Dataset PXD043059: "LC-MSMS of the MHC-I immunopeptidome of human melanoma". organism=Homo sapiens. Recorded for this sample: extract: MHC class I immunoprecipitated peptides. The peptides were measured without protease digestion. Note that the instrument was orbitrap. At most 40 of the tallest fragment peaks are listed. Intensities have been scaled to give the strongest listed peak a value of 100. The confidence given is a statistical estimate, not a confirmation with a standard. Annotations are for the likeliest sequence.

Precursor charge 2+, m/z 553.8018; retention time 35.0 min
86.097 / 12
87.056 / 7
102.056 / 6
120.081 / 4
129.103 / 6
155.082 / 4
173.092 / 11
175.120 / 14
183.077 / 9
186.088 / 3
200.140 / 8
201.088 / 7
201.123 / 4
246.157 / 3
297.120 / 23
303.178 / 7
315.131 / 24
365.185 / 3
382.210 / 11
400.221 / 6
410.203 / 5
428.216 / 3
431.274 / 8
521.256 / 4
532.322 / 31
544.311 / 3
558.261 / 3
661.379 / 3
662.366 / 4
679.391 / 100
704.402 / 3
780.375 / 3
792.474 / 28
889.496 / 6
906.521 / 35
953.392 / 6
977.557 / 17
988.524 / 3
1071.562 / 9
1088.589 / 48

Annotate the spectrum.
y1+ +R 175.120
y2+ +Q 303.178
y3+ +K 431.274
y4+ +T 532.322
y5+ +F 679.391
y6+ +I 792.474
y7+ +N 906.521
y8+ +A 977.557
b2+ +EA 201.088
b3+ +N 315.131
b4+ +I 428.216
y5-H2O+ 661.379
y5-NH3+ 662.366
y7-NH3+ 889.496
b2-H2O+ 183.077
b3-H2O+ 297.120
b4-H2O+ 410.203
b5-NH3+ 558.261
a1+ 102.056
a2+ 173.092
a4+ 400.221
AN internal 186.088
immonium L/I 86.097
immonium N 87.056
immonium F 120.081

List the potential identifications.
EANIFTKQR
How sure: very high, 99%

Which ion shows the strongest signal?
The peak at m/z 679.391 is y5+: the last 5 residues (FTKQR), charge 1+.

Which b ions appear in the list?
b2, b3 and b4.